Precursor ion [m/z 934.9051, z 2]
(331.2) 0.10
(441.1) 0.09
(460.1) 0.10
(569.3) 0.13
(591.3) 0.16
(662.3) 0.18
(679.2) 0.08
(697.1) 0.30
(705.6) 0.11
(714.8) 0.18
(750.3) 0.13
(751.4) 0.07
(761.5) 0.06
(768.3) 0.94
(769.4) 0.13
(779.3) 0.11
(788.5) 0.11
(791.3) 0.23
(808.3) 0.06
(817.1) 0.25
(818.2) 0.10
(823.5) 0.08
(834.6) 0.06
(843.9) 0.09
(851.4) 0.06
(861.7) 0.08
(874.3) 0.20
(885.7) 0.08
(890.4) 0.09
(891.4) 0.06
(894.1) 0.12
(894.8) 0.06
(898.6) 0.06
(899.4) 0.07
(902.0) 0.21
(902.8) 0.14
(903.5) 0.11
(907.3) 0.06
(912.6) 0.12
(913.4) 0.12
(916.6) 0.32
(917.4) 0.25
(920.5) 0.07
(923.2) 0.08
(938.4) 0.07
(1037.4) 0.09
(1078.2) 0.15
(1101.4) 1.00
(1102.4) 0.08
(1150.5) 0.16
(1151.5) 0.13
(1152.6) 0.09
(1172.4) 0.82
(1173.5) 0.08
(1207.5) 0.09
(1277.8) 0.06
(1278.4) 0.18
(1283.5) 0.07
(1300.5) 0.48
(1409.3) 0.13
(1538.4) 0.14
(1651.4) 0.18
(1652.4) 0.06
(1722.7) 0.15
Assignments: y3 = 331.2; b4 = 441.1; y4 = 460.1; b5 = 569.3; y5 = 591.3; y6 = 662.3; b6-H2O = 679.2; b6 = 697.1; y12++ = 714.8; b7-H2O = 750.3; b7 = 768.3; b7 M+1 = 769.4; y13++ = 779.3; y7 = 791.3; y14++ = 843.9; y8-H2O = 920.5; y8 = 938.4; b9 = 1078.2; y9 = 1101.4; y9 M+1 = 1102.4; y10 = 1172.4; y10 M+1 = 1173.5; b10 = 1207.5; b11 = 1278.4; y11-NH3 = 1283.5; y11 = 1300.5; b12 = 1409.3; b13 = 1538.4; b14 = 1651.4; b14 M+1 = 1652.4; b15 = 1722.7
Likeliest peptide: (pyro)-QAEEQQAYM(ox)EAMELAK
Est. probability: 99%
Formula: C78H121N19O30S2 | Calculated monoisotopic mass: 1867.7968 Da | Intensity explained: 64% | Residues whose order the peaks leave open: Q1-A2

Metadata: Peptides were produced with trypsin as the protease. Measured on LTQ Orbitrap Velos (CID). Expect fragment mass errors of up to 0.5 m/z.